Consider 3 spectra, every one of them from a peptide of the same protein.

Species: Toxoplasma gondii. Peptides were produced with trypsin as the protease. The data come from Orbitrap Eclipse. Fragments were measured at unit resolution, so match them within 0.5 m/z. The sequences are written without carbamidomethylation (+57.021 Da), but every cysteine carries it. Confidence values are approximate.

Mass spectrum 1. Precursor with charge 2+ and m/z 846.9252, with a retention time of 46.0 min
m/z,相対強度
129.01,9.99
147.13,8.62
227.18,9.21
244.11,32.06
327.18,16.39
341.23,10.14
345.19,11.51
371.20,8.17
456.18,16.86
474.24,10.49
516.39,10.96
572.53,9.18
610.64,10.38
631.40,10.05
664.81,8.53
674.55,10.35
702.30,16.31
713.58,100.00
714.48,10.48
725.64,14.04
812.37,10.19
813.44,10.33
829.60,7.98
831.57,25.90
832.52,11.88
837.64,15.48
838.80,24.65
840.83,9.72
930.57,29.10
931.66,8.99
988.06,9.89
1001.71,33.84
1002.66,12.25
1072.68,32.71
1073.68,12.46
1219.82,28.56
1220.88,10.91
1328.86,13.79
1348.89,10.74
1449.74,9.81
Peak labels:
y1 147.13
y4 516.39
y5 631.40
y7 831.57
y8 930.57
y9 1001.71
y10 1072.68
y11 1219.82
y11++ 610.64
y12 1348.89
y13 1449.74
y13++ 725.64
b2 244.11
b3 345.19
b4 474.24
y3-NH3 371.20
y7-H2O 813.44
b2-NH3 227.18
b3-H2O 327.18
b4-H2O 456.18
y7 iso1 832.52
y8 iso1 931.66
y9 iso1 1002.66
y10 iso1 1073.68
y11 iso1 1220.88
Peptide: DQTEFAAVEADKQLK
Reliability: very high, 99%
Close rivals: -

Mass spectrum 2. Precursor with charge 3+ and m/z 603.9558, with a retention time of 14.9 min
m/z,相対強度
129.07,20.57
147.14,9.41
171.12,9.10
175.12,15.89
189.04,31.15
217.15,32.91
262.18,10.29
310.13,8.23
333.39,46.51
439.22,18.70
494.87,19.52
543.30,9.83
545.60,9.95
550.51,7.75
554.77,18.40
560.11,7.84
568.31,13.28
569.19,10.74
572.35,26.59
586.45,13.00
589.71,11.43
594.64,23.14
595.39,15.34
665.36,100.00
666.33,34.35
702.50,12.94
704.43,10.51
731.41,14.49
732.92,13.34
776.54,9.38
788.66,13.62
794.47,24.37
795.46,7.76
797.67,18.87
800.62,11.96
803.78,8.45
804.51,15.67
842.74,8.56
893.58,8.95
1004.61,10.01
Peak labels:
y1 175.12
y3 439.22
y4 568.31
y5 665.36
y5++ 333.39
y6 794.47
y7 893.58
y11++ 704.43
y12++ 732.92
y13++ 797.67
b2 217.15
a2 189.04
y5 iso1 666.33
y6 iso1 795.46
Peptide: SEEGKKEEVEPETYR
Reliability: very high, 99%
Close rivals: -

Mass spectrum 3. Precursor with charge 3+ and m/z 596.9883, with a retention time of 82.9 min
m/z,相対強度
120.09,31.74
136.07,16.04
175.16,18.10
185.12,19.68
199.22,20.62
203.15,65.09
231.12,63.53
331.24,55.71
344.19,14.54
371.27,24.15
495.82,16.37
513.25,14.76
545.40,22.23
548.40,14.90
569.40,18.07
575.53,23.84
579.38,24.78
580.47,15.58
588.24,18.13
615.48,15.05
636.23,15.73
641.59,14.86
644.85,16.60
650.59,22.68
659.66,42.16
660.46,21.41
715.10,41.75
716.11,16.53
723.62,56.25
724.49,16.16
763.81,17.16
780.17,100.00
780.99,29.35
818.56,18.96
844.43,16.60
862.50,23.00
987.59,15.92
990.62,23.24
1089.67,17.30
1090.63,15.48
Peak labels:
y3 331.24
y7 862.50
y8 990.62
y8++ 495.82
y9 1089.67
y9++ 545.40
y11++ 659.66
y12++ 723.62
y13++ 780.17
y14++ 844.43
b2 231.12
b3 344.19
y11-H2O++ 650.59
a2 203.15
imm. F 120.09
Peptide: TELQEVVQFLRDPSK
Reliability: very high, 99%
Close rivals: -

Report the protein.
Membrane protein FtsH1 (TGME49_259260, S8F7C1).

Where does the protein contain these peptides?
TELQEVVQFLRDPSK (361-375), SEEGKKEEVEPETYR (602-616), DQTEFAAVEADKQLK (948-962).

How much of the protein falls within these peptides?
45 of 1250 residues covered (4%).